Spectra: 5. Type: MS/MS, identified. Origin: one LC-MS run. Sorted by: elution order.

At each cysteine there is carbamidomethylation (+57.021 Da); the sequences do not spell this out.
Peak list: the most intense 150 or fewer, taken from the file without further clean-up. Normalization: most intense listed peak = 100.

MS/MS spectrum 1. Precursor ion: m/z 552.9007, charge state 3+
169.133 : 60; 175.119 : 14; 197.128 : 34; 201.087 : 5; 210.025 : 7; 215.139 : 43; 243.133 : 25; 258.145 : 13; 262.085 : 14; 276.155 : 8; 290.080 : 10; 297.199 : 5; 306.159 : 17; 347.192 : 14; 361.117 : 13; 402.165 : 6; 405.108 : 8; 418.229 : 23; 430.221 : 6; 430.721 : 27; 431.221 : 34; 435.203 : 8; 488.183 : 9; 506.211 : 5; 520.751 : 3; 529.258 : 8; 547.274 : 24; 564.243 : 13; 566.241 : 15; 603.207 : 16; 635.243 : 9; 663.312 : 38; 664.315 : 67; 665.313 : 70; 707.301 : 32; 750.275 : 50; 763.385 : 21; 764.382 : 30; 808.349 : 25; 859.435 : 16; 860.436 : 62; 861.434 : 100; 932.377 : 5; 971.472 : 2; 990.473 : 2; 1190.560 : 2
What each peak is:
- y2 +EK, 276.155
- y3 +A, 347.192
- y4 +A, 418.229
- y5 +E, 547.274
- y6 +C, 707.301
- y7 +T, 808.349
- b4, 506.211
- b5 +E, 635.243
- b6 +D, 750.275
- y2-H2O, 258.145
- y5-H2O, 529.258
- b8-H2O, 932.377
- internal-CEA, 361.117
- internal-CED, 405.108
- internal-PTCE, 488.183
- internal-PTCED, 603.207
Candidates:
1. FPTCEDVTCEAAEK (confidence 0.99)
Precursor error: -0.3 ppm
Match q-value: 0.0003

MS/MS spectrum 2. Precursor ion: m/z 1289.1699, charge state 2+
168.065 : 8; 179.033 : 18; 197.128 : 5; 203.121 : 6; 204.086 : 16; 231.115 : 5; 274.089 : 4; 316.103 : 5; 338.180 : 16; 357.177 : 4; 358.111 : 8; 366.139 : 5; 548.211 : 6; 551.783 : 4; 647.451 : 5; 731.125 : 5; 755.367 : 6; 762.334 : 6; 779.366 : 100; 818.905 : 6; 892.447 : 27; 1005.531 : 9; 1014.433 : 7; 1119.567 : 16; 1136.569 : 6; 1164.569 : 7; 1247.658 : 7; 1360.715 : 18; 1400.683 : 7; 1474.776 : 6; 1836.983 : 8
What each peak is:
- y2 +YR, 338.180
- y6, 779.366
- y7 +L, 892.447
- y8 +L, 1005.531
- y9 +N, 1119.567
- y11 +LQ, 1360.715
- b3 +ELN, 357.177
- y6-NH3, 762.334
Candidates:
1. ELNVGGATNTFLLQNLLPNTEYR (confidence 0.90)
Precursor error: +0.7 ppm
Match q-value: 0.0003

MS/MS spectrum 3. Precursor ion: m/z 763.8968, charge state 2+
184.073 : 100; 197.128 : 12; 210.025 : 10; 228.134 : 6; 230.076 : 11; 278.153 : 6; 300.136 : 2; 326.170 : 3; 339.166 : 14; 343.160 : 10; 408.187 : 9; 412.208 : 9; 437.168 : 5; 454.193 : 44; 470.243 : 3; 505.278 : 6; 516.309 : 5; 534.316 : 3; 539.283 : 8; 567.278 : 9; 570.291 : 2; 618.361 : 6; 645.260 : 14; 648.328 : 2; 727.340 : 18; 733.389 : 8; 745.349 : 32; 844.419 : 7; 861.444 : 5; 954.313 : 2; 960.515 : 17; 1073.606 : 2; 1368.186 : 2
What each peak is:
- y2 +MK, 278.153
- y4 +NI, 505.278
- y5 +L, 618.361
- y6 +D, 733.389
- y7 +Q, 861.444
- y8 +V, 960.515
- y9 +I, 1073.606
- b3 +(-17.03)-QIN, 339.166
- b4 +D, 454.193
- b5 +I, 567.278
- y7-NH3, 844.419
- b4-NH3, 437.168
- b6-H2O, 648.328
- a2, 197.128
- a5, 539.283
- internal-IND, 343.160
Candidates:
1. (-17.03)-QINDIVQDLNIMK (confidence 0.99)
Precursor error: -1.3 ppm
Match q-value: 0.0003

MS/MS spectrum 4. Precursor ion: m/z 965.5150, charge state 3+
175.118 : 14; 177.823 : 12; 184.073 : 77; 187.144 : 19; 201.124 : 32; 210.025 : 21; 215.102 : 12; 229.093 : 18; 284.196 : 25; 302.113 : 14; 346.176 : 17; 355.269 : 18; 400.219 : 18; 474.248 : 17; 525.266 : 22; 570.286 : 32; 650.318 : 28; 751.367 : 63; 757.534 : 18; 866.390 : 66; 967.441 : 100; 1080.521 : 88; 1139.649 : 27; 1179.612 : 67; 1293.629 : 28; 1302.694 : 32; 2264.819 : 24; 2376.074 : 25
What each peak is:
- y6, 650.318
- y7 +T, 751.367
- y8 +D, 866.390
- y9 +T, 967.441
- y10 +L, 1080.521
- y11 +V, 1179.612
- y12 +N, 1293.629
- b5, 570.286
- b10, 1139.649
- b11 +Y, 1302.694
- a2, 201.124
- internal-NN, 229.093
- internal-SVNV, 400.219
Candidates:
1. DINNLLQKSLYISVNVLTDTGSEMVK (confidence 0.90)
Precursor error: +4.3 ppm
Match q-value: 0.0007

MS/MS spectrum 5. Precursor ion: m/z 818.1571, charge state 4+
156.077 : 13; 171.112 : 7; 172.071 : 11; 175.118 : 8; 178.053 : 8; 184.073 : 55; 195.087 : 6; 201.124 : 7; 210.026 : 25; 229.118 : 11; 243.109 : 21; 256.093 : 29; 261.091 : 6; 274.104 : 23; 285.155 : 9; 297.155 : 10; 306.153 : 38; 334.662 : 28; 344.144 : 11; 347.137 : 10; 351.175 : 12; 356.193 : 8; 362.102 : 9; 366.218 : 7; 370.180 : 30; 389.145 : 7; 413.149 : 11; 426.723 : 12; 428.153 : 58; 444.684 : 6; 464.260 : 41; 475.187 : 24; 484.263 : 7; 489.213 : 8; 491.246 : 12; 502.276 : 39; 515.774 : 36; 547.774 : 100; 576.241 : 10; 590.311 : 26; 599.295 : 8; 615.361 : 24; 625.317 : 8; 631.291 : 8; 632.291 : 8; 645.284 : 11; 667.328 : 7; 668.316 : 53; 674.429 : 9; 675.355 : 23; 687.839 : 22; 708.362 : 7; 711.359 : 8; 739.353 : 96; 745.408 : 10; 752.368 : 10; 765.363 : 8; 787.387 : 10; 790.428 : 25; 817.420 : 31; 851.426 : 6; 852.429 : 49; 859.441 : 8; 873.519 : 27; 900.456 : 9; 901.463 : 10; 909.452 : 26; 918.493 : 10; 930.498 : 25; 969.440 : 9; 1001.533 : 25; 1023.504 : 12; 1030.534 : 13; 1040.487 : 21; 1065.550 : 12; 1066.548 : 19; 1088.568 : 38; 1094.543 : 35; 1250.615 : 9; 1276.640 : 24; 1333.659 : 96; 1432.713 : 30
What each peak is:
- y4, 502.276
- y5 +L, 615.361
- y8 +LSD, 930.498
- y9 +A, 1001.533
- y10 +S, 1088.568
- y12 +GM, 1276.640
- y13 +G, 1333.659
- y13²⁺, 667.328
- y14 +V, 1432.713
- b2 +HG, 195.087
- b4 +GV, 351.175
- b5 +I, 464.260
- b6²⁺ +M(+15.99), 306.153
- b7 +G, 668.316
- b7²⁺, 334.662
- b8 +A, 739.353
- b8²⁺, 370.180
- b9 +I, 852.429
- b9²⁺, 426.723
- b10 +G, 909.452
- b11 +N, 1023.504
- b12 +A, 1094.543
- b12²⁺, 547.774
- b14 +VG, 1250.615
- y4-H2O, 484.263
- y14-NH3²⁺, 708.362
- b8-CH4SO, 675.355
- b12-CH4SO, 1030.534
- a8, 711.359
- a12, 1066.548
- internal-IG, 171.112
- internal-GN, 172.071
- internal-LS, 201.124
- internal-DL, 229.118
- internal-GNA, 243.109
- internal-IGN, 285.155
- internal-DDL, 344.144
- internal-GMSA, 347.137
- internal-AIGN, 356.193
- internal-MDD, 362.102
- internal-LMDD, 475.187
Candidates:
1. HGGVIM(+15.99)GAIGNAVGLMDDLVGGMSALSDLHAFK (confidence 0.99)
Precursor error: -1.5 ppm
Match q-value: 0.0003

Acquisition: The sample material stems from Salmo salar. Atlantic salmon were fed a fishmeal control diet or diets with soybean meal and/or Candida utilis yeast to study distal intestine responses and plasma proteome changes. Plasma from four fish per diet (fishmeal, soybean meal, soybean meal plus 200 g/kg C. utilis, fishmeal plus 200 g/kg C. utilis) was sampled after 30 days of feeding and analysed by label-free proteomics. Peptides were produced with trypsin as the protease. Run on Q Exactive.